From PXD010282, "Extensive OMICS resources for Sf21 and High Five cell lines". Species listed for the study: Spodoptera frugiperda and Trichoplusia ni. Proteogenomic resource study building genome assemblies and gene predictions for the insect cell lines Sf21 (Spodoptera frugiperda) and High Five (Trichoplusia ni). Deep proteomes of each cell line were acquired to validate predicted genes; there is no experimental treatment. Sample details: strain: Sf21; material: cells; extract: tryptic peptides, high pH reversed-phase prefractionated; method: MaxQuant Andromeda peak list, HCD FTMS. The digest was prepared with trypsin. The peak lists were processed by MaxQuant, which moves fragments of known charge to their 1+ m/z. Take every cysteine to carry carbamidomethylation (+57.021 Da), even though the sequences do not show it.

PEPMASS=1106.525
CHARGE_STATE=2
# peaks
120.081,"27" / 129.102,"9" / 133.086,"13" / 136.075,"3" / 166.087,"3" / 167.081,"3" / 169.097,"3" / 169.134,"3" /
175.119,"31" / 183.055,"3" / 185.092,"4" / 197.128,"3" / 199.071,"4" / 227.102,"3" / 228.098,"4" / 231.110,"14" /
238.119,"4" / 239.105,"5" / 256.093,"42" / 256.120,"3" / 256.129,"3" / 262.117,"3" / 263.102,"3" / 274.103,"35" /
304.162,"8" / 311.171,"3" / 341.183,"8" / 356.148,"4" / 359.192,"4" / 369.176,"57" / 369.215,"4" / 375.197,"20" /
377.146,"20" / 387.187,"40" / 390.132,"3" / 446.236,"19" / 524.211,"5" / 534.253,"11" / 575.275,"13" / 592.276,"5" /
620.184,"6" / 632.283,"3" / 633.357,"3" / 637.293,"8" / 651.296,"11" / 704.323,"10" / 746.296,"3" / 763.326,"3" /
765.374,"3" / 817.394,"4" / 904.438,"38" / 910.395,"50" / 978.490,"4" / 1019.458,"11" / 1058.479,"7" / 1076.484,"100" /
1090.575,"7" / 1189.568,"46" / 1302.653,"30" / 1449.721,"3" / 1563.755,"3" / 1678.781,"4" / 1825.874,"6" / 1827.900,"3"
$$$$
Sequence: (+27.99)-SGTIFDNFLIGDSIEEAAER, probability 90%
Formula: C96H146N24O36
Calculated mass: 2211.0332 Da
Intensity explained: 80%
Bond coverage: 17 of 19
From protein: Calreticulin (LOC118281274, A0A2H1WNA6)
Marked peaks: 175.119 (y1+); 304.162 (y2+); 375.197 (y3+); 446.236 (y4+); 575.275 (y5+); 704.323 (y6+); 817.394 (y7+); 904.438 (y8+); 1019.458 (y9+); 1076.484 (y10+); 1189.568 (y11+); 1302.653 (y12+); 1449.721 (y13+); 1563.755 (y14+); 1678.781 (y15+); 1825.874 (y16+); 274.103 (b3+); 387.187 (b4+); 534.253 (b5+); 763.326 (b7+); 910.395 (b8+); 1058.479 (y10-H2O+); 256.093 (b3-H2O+); 369.176 (b4-H2O+); 746.296 (b7-NH3+); 359.192 (a4+); 262.117 (int. NF); 263.102 (int. FD); 377.146 (int. FDN); 524.211 (int. FDNF); 120.081 (F immonium)